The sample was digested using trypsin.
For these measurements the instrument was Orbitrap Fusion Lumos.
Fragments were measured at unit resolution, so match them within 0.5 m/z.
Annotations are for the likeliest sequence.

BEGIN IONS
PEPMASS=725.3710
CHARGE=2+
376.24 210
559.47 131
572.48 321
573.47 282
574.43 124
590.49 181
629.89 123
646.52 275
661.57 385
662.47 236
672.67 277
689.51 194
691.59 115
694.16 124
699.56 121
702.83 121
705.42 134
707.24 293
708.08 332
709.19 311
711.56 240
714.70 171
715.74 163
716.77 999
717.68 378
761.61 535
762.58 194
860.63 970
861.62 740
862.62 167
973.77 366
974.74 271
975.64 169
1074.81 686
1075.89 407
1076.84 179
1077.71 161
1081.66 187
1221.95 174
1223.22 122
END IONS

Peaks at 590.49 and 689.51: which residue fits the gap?
Subtraction gives 99.02, which matches the residue mass of valine (V) (99.07).

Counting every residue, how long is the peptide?
The peptide is 13 residues long.

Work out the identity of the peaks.
559.47 [y5+], 646.52 [y6+], 761.61 [y7+], 860.63 [y8+], 973.77 [y9+], 1074.81 [y10+], 1221.95 [y11+], 376.24 [b3+], 590.49 [b5+], 689.51 [b6+], 572.48 [b5-H2O+], 716.77 [parent-H2O++], 762.58 [y7+ M+1], 974.74 [y9+ M+1], 1075.89 [y10+ M+1]

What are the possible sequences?
NNFTIVDSGEVVR, 0.99

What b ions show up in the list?
b3, b5 and b6.

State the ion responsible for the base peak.
Ion parent-H2O++ is the peak at m/z 716.77: the whole peptide after loss of water.